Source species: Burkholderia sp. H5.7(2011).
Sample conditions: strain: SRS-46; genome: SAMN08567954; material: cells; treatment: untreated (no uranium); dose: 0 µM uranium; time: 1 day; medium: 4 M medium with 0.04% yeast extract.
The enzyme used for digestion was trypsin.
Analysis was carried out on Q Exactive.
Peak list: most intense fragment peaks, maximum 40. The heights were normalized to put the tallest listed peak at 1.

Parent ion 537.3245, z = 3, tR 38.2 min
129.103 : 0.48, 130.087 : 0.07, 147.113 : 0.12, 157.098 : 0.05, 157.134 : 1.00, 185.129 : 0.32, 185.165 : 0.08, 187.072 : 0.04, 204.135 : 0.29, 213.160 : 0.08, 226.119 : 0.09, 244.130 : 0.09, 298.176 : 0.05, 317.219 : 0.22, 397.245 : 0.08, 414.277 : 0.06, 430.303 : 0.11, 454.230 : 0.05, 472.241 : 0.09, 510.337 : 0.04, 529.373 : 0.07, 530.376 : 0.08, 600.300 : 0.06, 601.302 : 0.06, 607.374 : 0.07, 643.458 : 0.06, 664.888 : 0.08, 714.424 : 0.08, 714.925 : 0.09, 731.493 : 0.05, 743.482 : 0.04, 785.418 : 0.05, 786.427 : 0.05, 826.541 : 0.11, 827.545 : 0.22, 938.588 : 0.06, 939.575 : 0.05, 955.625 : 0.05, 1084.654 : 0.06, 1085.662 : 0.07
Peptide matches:
1. ALVDKEQPSLVILGK: 0.99
Modifications: none; Calculated mass: 1608.9451 Da; Precursor error: +4.1 ppm; Matched intensity: 69%; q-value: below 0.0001; Measured neutral mass: 1608.952 Da; Stretches of unproven order: A1-L2, V3-Q7, P8-L10
Ions assigned: y1 (147.113); y2 (204.135); y3 (317.219); y4 (430.303); y5 (529.373); y8 (826.541); b2 (185.129); y1-H2O (129.103); y1-NH3 (130.087); a2 (157.134); LV-CO internal (185.165); LV internal (213.160); QP internal (226.119); DK internal (244.130); PSL internal (298.176); PSLV internal (397.245); VDKE internal (472.241)